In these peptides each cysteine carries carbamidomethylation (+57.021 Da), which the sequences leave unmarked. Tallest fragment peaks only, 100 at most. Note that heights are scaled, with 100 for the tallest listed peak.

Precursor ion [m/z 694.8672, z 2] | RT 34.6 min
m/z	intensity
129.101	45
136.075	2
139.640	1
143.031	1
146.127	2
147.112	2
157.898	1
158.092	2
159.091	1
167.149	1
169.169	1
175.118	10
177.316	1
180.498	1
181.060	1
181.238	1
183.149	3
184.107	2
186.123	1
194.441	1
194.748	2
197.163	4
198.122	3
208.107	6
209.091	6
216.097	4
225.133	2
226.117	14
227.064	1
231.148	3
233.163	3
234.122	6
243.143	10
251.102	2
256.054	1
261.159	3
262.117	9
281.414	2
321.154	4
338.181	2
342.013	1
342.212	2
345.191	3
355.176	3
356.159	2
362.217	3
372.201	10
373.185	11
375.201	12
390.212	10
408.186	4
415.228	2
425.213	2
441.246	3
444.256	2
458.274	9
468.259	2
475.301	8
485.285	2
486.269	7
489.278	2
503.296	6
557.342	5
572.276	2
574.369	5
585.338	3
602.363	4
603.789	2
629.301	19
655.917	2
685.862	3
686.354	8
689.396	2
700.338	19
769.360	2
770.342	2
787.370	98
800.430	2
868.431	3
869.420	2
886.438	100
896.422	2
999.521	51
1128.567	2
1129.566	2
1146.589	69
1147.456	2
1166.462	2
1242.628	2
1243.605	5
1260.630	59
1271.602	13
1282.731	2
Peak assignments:
- y1, 175.118
- y2, 338.181
- y3, 425.213
- y4, 572.276
- y5, 629.301
- y6, 700.338
- y7, 787.370
- y8, 886.438
- y9, 999.521
- y10, 1146.589
- y11, 1260.630
- b2, 243.143
- b3, 390.212
- b4, 503.296
- b5, 602.363
- b6, 689.396
- y1-NH3, 158.092
- y2-NH3, 321.154
- y3-NH3, 408.186
- y7-H2O, 769.360
- y7-NH3, 770.342
- y8-H2O, 868.431
- y10-NH3, 1129.566
- y11-H2O, 1242.628
- y11-NH3, 1243.605
- b2-H2O, 225.133
- b2-NH3, 226.117
- b3-H2O, 372.201
- b3-NH3, 373.185
- b4-H2O, 485.285
- b4-NH3, 486.269
- b5-NH3, 585.338
- b8-NH3, 800.430
- a3, 362.217
- a4, 475.301
- a5, 574.369
- precursor-H2O^2, 685.862
- precursor-NH3^2, 686.354
- internal SAG, 216.097
- internal FL-CO, 233.163
- internal NF-CO, 234.122
- internal SY, 251.102
- internal FL, 261.159
- internal NF, 262.117
- internal NFL, 375.201
- imm Y, 136.075
Candidates:
- KNFLVSAGFSYR	99%
Modifications: none
Formula: C65H97N17O17
Calculated mass: 1387.7248 Da
Intensity explained: 79%
Bond coverage: 11 of 11
Protein match: Carboxypeptidase-like regulatory domain-containing protein (Fjoh_1476, A5FJW3)
Position in protein: 579-590
Species: Flavobacterium johnsoniae
Observed mass: 1387.720 Da
Residues the ladder does not order: none

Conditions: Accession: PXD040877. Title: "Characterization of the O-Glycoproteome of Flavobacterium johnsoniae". Species: Flavobacterium johnsoniae UW101. Experimental condition: strain: UW101; extract: SDS-PAGE gel bands, trypsin digest. Enzyme used for proteolysis: trypsin. Measured on Orbitrap Fusion Lumos.